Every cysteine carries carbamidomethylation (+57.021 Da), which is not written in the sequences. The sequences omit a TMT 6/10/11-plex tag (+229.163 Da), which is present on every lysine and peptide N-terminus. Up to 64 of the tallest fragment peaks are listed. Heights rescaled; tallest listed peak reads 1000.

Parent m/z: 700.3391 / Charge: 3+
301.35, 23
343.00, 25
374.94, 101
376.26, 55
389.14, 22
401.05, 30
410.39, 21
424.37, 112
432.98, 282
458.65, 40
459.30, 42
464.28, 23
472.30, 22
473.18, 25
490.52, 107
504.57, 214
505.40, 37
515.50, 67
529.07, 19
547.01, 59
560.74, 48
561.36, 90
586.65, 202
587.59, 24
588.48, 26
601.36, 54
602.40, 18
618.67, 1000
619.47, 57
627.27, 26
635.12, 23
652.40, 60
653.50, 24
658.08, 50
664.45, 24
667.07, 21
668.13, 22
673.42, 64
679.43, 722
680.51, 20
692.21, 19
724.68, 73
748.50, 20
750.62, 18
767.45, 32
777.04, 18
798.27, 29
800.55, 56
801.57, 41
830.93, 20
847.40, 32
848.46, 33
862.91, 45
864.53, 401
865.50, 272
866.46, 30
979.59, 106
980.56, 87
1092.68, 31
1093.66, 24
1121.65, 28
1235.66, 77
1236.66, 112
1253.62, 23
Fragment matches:
  374.94 b4^2
  376.26 y1
  424.37 b5^2
  432.98 y5^2
  464.28 b2
  490.52 y6^2
  504.57 b6^2
  547.01 y7^2
  560.74 b7^2
  601.36 b3
  602.40 b3 M+1
  618.67 b8^2
  652.40 y3
  653.50 y3 M+1
  667.07 b9^2
  748.50 b4
  767.45 y4
  864.53 y5
  865.50 y5 M+1
  979.59 y6
  1092.68 y7
  1093.66 y7 M+1
  1235.66 b8
Best candidate: AYHM(+15.99)VCLDPDM(+15.99)EK
Confidence: 99%
Next best: none close
PTMs: oxidation on M4 and oxidation on M11
Mass error: +0.7 ppm
Intensity explained: 57%
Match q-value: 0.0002
Protein match: Chromodomain-helicase-DNA-binding protein 4 (CHD4, Q14839)
Taxon: Homo sapiens
Measured neutral mass: 2097.995 Da

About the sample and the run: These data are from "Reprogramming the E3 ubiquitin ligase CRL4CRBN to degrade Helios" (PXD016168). The sample analysed here came from Homo sapiens. The sample: run type: fraction series; strain: Jurkat; material: cells; health: T-cell acute lymphoblastic leukemia cell line; time: 4 hours; tmt channels: vehicle (DMSO) x3, ALV1 1 µM, ALV2 1 µM; fraction: 18. The proteins had been digested by trypsin. Run on Orbitrap Fusion Lumos, fragmented with CID. MS2 resolution: low (0.5 m/z tolerance).